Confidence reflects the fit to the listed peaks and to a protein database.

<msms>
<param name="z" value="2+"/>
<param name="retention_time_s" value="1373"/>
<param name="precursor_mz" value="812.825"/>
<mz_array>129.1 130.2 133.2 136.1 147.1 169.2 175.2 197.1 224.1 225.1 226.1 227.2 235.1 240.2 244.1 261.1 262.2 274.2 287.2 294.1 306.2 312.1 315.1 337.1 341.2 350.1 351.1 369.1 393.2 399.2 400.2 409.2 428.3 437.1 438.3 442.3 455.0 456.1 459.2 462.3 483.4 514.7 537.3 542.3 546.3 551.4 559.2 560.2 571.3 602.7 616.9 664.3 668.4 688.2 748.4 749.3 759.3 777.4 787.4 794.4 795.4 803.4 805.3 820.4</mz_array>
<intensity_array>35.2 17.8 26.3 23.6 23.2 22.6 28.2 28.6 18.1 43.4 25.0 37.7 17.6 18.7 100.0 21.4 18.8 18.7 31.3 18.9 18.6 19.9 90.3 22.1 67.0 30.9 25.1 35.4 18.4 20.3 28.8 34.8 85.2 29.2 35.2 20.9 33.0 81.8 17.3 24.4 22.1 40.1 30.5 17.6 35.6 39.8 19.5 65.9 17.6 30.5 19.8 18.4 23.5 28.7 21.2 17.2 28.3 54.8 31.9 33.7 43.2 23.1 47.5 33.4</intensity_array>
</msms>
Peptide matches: {"GSSHSPDHPGC[Carbamidomethyl]LMEN": "high"}
Modifications: carbamidomethylation on C11; Formula: C64H97N21O25S2; Calculated mass: 1623.6406 Da; Intensity explained: 13%; Bonds covered: 6 of 14; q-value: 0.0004
Fragment assignments:
* 133.2 = y1
* 369.1 = b4
* 393.2 = y3
* 456.1 = b5
* 668.4 = b7
* 805.3 = b8
* 820.4 = y7

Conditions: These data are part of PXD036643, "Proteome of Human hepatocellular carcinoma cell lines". The sample is from Homo sapiens. The sample: run type: fraction series; strain: HCCLM3; material: cultured cells; health: hepatocellular carcinoma; medium: DMEM with 10% fetal bovine serum; extract: whole-cell lysate tryptic peptides, high-pH reversed-phase fractionated; fraction: 1. The digesting enzyme was trypsin. Recorded with HCD fragmentation (instrument: Q Exactive HF). MS2 resolution: low (0.5 m/z tolerance).